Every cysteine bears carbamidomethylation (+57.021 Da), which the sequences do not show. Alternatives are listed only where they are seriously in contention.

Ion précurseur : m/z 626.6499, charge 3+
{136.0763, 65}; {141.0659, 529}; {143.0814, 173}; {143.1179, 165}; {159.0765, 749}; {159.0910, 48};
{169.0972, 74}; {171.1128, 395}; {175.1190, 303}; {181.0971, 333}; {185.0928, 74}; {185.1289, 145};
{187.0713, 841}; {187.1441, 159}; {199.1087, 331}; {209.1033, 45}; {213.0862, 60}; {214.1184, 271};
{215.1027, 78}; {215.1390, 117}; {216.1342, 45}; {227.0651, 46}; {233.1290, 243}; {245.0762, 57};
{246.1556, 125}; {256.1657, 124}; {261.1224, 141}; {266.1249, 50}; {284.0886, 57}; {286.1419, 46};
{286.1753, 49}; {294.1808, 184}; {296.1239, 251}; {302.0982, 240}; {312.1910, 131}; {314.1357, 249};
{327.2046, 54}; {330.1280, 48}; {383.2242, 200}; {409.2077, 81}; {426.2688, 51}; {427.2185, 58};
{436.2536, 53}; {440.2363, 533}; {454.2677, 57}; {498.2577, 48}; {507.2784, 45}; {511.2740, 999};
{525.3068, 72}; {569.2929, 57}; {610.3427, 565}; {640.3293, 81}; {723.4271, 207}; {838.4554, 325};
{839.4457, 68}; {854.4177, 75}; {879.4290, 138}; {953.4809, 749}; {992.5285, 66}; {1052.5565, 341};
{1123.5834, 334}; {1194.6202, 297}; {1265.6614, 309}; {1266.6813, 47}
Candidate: GEDPTLAAAVDDLVAGHAR - almost certain, 99%
Mass error: -0.0 ppm
Share of listed intensity explained: 83%
Assignments:
mz,ion
143.08,internal-AA
143.12,internal-AV-CO
159.08,a2
171.11,internal-AV
175.12,y1
181.10,internal-PT-H2O
185.09,internal-DP-CO
185.13,internal-LA
187.07,b2
187.14,internal-TL-CO
199.11,internal-PT
209.10,internal-HA
213.09,internal-DP
214.12,internal-AAA
215.10,internal-VD
215.14,internal-TL
227.07,internal-ED-H2O
245.08,internal-ED
246.16,y2
256.17,internal-LAA
266.12,internal-AGH
284.09,b3-H2O
286.14,internal-AVD
286.18,internal-TLA
294.18,internal-PTL-H2O
296.12,internal-DPT-H2O
302.10,b3
312.19,internal-PTL
314.14,internal-DPT
327.20,internal-LAAA
330.13,internal-VDD
427.22,internal-DPTL
440.24,y4
454.27,internal-PTLAA
511.27,y5
525.31,internal-PTLAAA
610.34,y6
723.43,y7
838.46,y8
953.48,y9
1052.56,y10
1123.58,y11
1194.62,y12
1265.66,y13

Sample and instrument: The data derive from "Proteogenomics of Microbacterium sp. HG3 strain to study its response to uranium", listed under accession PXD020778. The biological source of the sample is Microbacterium sp. The sample: strain: HG3. Enzyme: trypsin. Instrument | Q Exactive HF.